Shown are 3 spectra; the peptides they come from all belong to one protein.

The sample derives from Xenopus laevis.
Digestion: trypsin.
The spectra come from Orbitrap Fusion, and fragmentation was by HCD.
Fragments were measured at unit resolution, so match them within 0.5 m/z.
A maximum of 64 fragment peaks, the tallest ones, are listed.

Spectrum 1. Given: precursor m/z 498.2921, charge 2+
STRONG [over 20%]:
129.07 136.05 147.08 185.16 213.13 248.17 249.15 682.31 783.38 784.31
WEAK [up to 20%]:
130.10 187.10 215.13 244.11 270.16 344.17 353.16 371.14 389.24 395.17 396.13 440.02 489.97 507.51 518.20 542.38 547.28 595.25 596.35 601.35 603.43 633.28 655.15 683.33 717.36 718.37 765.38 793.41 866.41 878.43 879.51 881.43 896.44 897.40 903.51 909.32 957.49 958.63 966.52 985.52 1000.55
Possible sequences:
  VLTSVTFTK [0.99]
Matched peaks: a2 = 185.16, y7 = 783.38, y1-H2O = 129.07, y7 isotope = 784.31, b2 = 213.13, y1 = 147.08, y6 = 682.31, y2 = 248.17, y3 = 395.17, y5 = 595.25, y8 = 896.44, y7-H2O = 765.38, y6 isotope = 683.33, y8-H2O = 878.43, y3 isotope = 396.13, b6 = 601.35

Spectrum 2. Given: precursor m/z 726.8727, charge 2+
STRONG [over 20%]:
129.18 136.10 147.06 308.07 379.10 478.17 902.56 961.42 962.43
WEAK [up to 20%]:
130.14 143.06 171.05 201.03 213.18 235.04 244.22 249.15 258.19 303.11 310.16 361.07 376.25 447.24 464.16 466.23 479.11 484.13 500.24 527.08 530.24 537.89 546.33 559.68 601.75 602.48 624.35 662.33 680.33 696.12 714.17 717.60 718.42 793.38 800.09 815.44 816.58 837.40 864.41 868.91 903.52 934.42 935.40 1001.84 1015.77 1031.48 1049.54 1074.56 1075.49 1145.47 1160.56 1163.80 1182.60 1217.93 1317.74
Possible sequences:
  SGYALPALSDPAYK [0.99]
Matched peaks: y9 = 961.42, y9 isotope = 962.43, imm(Y) = 136.10, b4 = 379.10, b3 = 308.07, y4 = 478.17, y1 = 147.06, y4 isotope = 479.11, a5 = 464.16, y10 = 1074.56, b4-H2O = 361.07, y2 = 310.16, y7 = 793.38, y10 isotope = 1075.49, y10++ = 537.89, y8 = 864.41, y6 = 680.33, y6-H2O = 662.33, y11 = 1145.47

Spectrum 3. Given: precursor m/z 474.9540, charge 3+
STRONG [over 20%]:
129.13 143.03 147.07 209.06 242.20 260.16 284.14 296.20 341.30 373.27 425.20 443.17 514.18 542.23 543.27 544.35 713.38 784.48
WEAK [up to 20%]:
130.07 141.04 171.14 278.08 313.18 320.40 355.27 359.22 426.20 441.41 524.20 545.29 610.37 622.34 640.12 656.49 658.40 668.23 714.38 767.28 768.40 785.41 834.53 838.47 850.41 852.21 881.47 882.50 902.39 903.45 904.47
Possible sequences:
  AHSFVPAGIAVILK [0.99]
Matched peaks: b5 = 542.23, y7 = 713.38, b2 = 209.06, y2 = 260.16, b4 = 443.17, b3 = 296.20, b4-H2O = 425.20, y3 = 373.27, y1-H2O = 129.13, y2-H2O = 242.20, y1 = 147.07, y8 = 784.48, b8 = 767.28, y9++ = 441.41, y7 isotope = 714.38, b3-H2O = 278.08, b5-H2O = 524.20, b6++ = 320.40, y8 isotope = 785.41, b8 isotope = 768.40, y3-H2O = 355.27, y9 = 881.47, y9 isotope = 882.50, y6 = 656.49

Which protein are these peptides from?
ecdysoneless Cell cycle regulator S homeolog isoform X1 (ecd.S, A0A1L8FF12).

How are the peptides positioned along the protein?
AHSFVPAGIAVILK (208-221), VLTSVTFTK (257-265), SGYALPALSDPAYK (282-295).

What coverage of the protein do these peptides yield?
Of 643 residues, they cover 37 (6%).